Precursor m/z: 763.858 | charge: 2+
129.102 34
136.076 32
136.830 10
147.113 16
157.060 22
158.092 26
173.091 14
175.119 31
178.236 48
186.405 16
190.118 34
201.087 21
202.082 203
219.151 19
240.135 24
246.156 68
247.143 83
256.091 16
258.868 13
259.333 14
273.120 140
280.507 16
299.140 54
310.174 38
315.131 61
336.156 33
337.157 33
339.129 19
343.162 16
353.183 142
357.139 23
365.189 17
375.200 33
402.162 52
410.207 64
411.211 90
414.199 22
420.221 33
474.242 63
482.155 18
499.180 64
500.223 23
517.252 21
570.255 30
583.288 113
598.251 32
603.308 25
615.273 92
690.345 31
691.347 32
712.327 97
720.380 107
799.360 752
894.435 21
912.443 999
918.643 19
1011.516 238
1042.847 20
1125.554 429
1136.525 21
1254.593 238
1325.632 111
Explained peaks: 175.119 (y(1)), 246.156 (y(2)), 420.221 (y(4)), 583.288 (y(5)), 712.327 (y(6)), 799.360 (y(7)), 912.443 (y(8)), 1011.516 (y(9)), 1125.554 (y(10)), 1254.593 (y(11)), 1325.632 (y(12)), 202.082 (b(2)), 273.120 (b(3)), 402.162 (b(4)), 615.273 (b(6)), 158.092 (y(1)-NH3), 894.435 (y(8)-H2O), 256.091 (b(3)-NH3), 499.180 (b(5)-NH3), 598.251 (b(6)-NH3), 173.091 (int AE-CO), 201.087 (int AE), 315.131 (int NAE), 343.162 (int ENV), 414.199 (int AENV), 136.076 (imm. Y)
ID: SNAENVISEYSSAR, 0.99
PTMs: none | Explained intensity: 75%

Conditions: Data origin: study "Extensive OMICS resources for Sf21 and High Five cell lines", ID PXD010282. The study covers Spodoptera frugiperda and Trichoplusia ni. Sample conditions: strain: High Five; material: cells; extract: tryptic peptides, high pH reversed-phase prefractionated; method: MaxQuant Andromeda peak list, HCD FTMS. Enzyme: trypsin. Fragments with a clear isotope pattern were recalculated as singly charged ions.